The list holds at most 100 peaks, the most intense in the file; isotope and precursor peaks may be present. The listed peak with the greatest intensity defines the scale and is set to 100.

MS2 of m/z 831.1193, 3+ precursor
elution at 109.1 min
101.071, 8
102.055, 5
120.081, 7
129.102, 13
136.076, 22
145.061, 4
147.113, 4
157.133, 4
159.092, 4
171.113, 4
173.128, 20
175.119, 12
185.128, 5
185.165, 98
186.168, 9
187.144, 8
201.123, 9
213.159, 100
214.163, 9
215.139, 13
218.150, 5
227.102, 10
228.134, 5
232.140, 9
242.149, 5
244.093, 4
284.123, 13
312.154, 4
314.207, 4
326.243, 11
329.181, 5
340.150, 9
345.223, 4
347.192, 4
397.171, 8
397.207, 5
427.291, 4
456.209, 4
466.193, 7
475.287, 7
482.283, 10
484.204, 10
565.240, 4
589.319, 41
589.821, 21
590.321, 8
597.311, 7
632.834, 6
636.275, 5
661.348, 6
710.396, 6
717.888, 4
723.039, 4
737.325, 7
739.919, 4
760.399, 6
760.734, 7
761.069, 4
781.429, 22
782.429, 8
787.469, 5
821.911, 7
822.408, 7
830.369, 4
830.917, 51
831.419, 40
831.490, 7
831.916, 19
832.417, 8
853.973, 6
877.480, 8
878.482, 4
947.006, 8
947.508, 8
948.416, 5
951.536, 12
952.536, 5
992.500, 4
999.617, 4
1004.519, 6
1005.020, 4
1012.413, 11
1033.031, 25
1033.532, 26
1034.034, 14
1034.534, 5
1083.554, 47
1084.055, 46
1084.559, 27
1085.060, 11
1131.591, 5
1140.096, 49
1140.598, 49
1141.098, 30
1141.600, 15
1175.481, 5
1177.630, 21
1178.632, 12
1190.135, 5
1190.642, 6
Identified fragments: 101.071 is Q immonium | 102.055 is E immonium | 129.102 is y1-H2O | 147.113 is y1 | 157.133 is int. AI-CO | 185.128 is int. AI | 185.165 is a2 | 186.168 is a2 M+1 | 187.144 is int. IT-CO | 201.123 is y2-NH3 | 213.159 is b2 | 214.163 is b2 M+1 | 215.139 is int. IT | 218.150 is y2 | 228.134 is int. QV | 244.093 is int. DQ | 314.207 is int. VIT | 326.243 is b3 | 329.181 is y3-H2O | 347.192 is y3 | 427.291 is b4 | 475.287 is y4 | 739.919 is y13^2 | 760.399 is y21^3 | 760.734 is y21^3 M+1 | 761.069 is y21^3 M+2 | 787.469 is y7 | 853.973 is y15^2 | 947.006 is y17^2 | 947.508 is y17^2 M+1 | 999.617 is y9 | 1004.519 is y18^2 | 1005.020 is y18^2 M+1 | 1033.031 is y19^2 | 1033.532 is y19^2 M+1 | 1034.034 is y19^2 M+2 | 1034.534 is y19^2 M+3 | 1083.554 is y20^2 | 1084.055 is y20^2 M+1 | 1084.559 is y20^2 M+2 | 1085.060 is y20^2 M+3 | 1140.096 is y21^2 | 1140.598 is y21^2 M+1 | 1141.098 is y21^2 M+2 | 1141.600 is y21^2 M+3
Proposed sequence: IVITGDADIDHDQVLVQAIKEAK (confidence 99%)
Formula: C109H183N29O37
Monoisotopic mass: 2490.3330 Da
Precursor mass error: +1.2 ppm
Bond coverage: 13 of 22
Protein: Protein 4.1 (EPB41, P11171)
Taxon: Homo sapiens
Neutral mass: 2490.336 Da

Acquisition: Derived from Homo sapiens. Experimental condition: method: strong cation exchange fractionation; extract: strong cation exchange peptide fraction; fraction: SCX fraction 5. The protease here was trypsin. Peptides were fragmented with HCD.